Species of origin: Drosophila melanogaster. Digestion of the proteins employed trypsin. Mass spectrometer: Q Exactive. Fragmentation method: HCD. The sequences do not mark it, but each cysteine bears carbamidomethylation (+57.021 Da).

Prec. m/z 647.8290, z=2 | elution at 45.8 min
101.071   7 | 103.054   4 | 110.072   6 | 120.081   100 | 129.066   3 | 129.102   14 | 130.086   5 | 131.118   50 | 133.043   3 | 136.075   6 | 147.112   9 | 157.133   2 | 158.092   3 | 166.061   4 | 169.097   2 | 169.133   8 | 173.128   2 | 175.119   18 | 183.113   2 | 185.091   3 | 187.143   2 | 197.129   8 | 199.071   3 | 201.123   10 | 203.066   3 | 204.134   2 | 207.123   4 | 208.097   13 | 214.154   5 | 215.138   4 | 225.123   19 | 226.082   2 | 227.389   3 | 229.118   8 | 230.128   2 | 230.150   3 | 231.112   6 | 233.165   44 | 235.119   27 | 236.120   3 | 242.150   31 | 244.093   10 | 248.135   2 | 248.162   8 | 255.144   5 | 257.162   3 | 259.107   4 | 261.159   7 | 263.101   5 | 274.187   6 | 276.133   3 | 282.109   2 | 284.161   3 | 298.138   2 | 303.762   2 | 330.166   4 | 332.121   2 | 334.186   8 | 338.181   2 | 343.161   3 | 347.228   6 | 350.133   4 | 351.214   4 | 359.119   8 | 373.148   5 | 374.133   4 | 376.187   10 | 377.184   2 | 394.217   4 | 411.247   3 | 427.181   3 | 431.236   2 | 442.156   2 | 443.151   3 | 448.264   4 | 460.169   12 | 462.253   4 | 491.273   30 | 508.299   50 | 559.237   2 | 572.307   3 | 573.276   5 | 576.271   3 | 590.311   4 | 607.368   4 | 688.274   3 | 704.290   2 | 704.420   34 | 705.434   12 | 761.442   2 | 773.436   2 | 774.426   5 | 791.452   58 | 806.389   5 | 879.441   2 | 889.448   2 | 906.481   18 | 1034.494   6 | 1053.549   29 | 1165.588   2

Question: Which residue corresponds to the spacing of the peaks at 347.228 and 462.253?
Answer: For a gap of 115.025, the match is aspartate (D), with residue mass 115.027.

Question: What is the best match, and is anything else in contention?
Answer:
#1 FIDLTDQDVTK (confidence 99%)

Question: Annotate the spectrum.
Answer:
- 120.081: immonium F
- 233.165: a2
- 129.102: y1-H2O
- 460.169: internal TDQD
- 376.187: b3
- 147.112: y1
- 248.162: y2
- 359.119: internal DQD
- 101.071: immonium Q
- 261.159: b2
- 1034.494: y9
- 347.228: y3
- 806.389: y7
- 130.086: y1-NH3
- 462.253: y4
- 330.166: internal DLT
- 590.311: b5
- 230.150: y2-H2O
- 572.307: b5-H2O
- 343.161: internal QDV
Looks chimeric with: LQFDSPVPHVR [z=2] - y1 175.119, b2 242.150, y2 274.187, y3 411.247, y4 508.299, y5 607.368, y6 704.420, y7 791.452, y8 906.481, y9 1053.549